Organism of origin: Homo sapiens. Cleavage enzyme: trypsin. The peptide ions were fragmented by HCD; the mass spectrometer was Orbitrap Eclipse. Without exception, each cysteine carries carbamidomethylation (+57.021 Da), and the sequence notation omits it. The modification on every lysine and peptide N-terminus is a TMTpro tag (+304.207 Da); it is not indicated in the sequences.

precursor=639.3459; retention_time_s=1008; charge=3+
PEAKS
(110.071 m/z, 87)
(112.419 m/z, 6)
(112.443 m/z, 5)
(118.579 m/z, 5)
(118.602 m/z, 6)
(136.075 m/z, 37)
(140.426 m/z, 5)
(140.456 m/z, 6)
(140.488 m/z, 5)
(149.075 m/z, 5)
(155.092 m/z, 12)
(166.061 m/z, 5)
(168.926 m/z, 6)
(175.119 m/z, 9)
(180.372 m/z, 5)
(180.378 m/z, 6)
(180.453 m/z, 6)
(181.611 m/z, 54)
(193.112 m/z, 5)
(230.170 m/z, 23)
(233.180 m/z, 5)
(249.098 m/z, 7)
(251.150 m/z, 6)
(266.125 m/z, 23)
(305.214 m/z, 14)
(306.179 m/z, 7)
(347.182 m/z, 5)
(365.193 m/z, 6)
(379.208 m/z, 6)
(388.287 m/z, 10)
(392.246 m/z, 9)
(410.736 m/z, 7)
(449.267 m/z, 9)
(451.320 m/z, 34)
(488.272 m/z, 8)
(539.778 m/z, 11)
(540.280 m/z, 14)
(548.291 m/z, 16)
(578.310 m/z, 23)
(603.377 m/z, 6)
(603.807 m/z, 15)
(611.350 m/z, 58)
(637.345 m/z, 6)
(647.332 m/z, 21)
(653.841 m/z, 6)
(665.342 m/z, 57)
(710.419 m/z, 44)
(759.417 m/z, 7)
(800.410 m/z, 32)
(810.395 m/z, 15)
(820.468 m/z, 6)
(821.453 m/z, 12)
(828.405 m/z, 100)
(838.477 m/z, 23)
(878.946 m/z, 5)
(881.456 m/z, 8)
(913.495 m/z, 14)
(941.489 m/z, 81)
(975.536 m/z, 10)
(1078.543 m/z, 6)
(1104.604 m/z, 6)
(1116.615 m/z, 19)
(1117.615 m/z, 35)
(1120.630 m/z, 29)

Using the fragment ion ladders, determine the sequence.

Precursor m/z 639.3459, charge 3+, neutral mass 1915.016 Da.

Stepping through the y ions from the C-terminus, beginning from water plus a proton (19.018):
y1 451.320: +432.302 = K(+304.21)
y2 611.350: +160.030 = C(+57.02)
y3 710.419: +99.069 = V
y4 838.477: +128.058 = Q
y5 975.536: +137.059 = H
Spacing between the final y ion and MH+: 940.49 = an unresolved gap

Reading from the N-terminal end, the b series starts at a proton (1.007):
b1 392.246: +391.239 = S with the terminal +304.21
b2 449.267: +57.021 = G
b3 578.310: +129.043 = E
b4 665.342: +87.032 = S
b5 828.405: +163.063 = Y
b6 941.489: +113.084 = L/I
b7 1078.543: +137.054 = H

The peptide assignment is SGESYIHQVCK, for which the calculated mass is 1915.012 Da. The steps do not tell L from I, so the letters chosen there are not shown by the ladders.

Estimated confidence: 99%
What each peak is:
imm H 110.071
imm Y 136.075
IH internal 251.150
HQ internal 266.125
cleaved tag 305.214
y2++ 306.179
HQV internal 365.193
IHQ internal 379.208
b1 392.246
b2 449.267
y1 451.320
y5++ 488.272
b7++ 539.778
b7++ 13C 540.280
b3 578.310
b8++ 603.807
y2 611.350
a4 637.345
b4-H2O 647.332
b4 665.342
y3 710.419
a5 800.410
b5-H2O 810.395
y4-H2O 820.468
y4-NH3 821.453
b5 828.405
y4 838.477
a6 913.495
b6 941.489
y5 975.536
b7 1078.543